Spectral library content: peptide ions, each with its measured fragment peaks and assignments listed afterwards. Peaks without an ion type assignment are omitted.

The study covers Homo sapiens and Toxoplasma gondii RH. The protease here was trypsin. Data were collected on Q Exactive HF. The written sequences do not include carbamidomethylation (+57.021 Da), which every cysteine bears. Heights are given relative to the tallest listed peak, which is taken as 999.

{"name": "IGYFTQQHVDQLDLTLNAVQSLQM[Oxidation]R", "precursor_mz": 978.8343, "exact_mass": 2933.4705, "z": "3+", "mzs": [450.214, 499.300, 563.292, 586.333, 650.327, 659.316, 714.390, 764.361, 773.370, 778.391, 871.429, 877.457, 948.491, 980.505, 998.540, 1029.505, 1045.520, 1062.537, 1070.521, 1074.530, 1111.623, 1158.585, 1175.609, 1189.550, 1276.677, 1317.612, 1430.698, 1545.733], "intensities": [55, 48, 94, 163, 291, 130, 440, 96, 558, 601, 160, 572, 451, 410, 999, 165, 279, 850, 74, 257, 506, 673, 258, 117, 164, 398, 365, 739], "ann": ["y3", "y4-64", "y4", "y5-64", "y5", "b11(2+)", "y6-64", "b13-18(2+)", "b13(2+)", "y6", "b15-18(2+)", "y7", "y8", "y17(2+)", "y9-64", "b18(2+)", "y9-17", "y9", "b19-17(2+)", "b9", "y10-64", "y10-17", "y10", "b10", "y11", "b11", "b12", "b13"]}
Probability correct: 99%